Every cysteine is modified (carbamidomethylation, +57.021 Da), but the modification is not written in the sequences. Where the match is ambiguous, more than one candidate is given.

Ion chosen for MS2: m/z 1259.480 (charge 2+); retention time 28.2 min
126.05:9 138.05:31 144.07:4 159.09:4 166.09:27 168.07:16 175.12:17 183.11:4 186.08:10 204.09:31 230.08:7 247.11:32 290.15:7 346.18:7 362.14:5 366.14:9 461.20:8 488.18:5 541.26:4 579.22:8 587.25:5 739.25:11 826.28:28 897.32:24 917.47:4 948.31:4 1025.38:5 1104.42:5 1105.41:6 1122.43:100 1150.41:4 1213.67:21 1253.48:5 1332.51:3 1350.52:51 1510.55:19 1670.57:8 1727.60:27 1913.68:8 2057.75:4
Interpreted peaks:
mz,ion
159.09,immonium W
175.12,y1
183.11,b2-CH4SO
247.11,b2
290.15,y2
346.18,b3
362.14,int(M(+15.99)VD)
461.20,b4
541.26,b6-CH4SO
579.22,y4
587.25,b6-H2O
739.25,y5
826.28,y6
897.32,y7
1025.38,y8
1104.42,y9-H2O
1105.41,y9-NH3
1122.43,y9
1150.41,b10-H2O
1253.48,y10
1332.51,y11-H2O
1350.52,y11
1510.55,y12
1670.57,y13
1727.60,y14
1913.68,y15
2057.75,y17
Leading candidate: VM(+15.99)VDGSWGCCPMPQASCCEDR
Estimated confidence: 90%
Chemical formula: C98H152N30O36S6 | Intensity explained: 70% | Cleavages seen: 17 of 20 | From protein: Progranulin (GRN, P28799) | Location: 141-161 | Stretches of unproven order: V1-M2, G5-S6, C18-E19

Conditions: Organism(s): Homo sapiens. Experimental condition: material: urine; clinical group: healthy; extract: protein fraction (ultrafiltration retentate, digested); fraction: fraction 3-5; method: LC-MS/MS, Q Exactive. Precursors were fragmented using HCD.